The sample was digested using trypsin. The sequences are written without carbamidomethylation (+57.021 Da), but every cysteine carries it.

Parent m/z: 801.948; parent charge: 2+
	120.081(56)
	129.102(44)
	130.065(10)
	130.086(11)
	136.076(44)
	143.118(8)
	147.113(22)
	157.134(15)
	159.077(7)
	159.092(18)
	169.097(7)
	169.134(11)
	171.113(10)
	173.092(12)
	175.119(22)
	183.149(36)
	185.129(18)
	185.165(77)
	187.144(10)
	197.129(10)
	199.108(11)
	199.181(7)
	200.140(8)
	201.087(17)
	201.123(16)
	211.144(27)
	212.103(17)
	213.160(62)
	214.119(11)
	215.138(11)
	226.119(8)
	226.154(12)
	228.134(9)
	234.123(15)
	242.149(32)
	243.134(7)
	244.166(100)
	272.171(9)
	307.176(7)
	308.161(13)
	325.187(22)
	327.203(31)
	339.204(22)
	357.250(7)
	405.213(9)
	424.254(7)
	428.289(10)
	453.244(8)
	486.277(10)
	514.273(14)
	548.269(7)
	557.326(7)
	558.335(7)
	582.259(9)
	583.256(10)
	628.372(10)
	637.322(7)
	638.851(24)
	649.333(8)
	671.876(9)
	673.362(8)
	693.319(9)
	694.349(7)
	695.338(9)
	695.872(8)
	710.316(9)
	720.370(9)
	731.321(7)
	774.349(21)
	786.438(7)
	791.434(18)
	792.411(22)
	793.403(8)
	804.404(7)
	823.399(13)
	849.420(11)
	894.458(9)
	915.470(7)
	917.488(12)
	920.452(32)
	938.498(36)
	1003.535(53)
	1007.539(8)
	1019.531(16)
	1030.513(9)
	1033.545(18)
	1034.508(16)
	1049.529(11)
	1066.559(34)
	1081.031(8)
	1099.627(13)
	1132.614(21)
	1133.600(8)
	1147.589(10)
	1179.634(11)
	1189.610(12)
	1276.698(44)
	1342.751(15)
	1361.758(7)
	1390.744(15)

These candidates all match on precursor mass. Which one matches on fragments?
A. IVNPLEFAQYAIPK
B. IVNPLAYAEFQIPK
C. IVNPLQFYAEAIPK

C.

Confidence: 99%
Fragment annotation:
147.113: y1
244.166: y2
357.250: y3
428.289: y4
557.326: y5
628.372: y6
791.434: y7
938.498: y8
1066.559: y9
1179.634: y10
1276.698: y11
638.851: y11(2+)
1390.744: y12
695.872: y12(2+)
213.160: b2
327.203: b3
424.254: b4
129.102: y1-H2O
130.086: y1-NH3
226.154: y2-H2O
1049.529: y9-NH3
185.165: a2
325.187: internal NPL
339.204: internal PLQ
453.244: internal NPLQ
649.333: internal PLQFY
720.370: internal PLQFYA
120.081: imm(F)
136.076: imm(Y)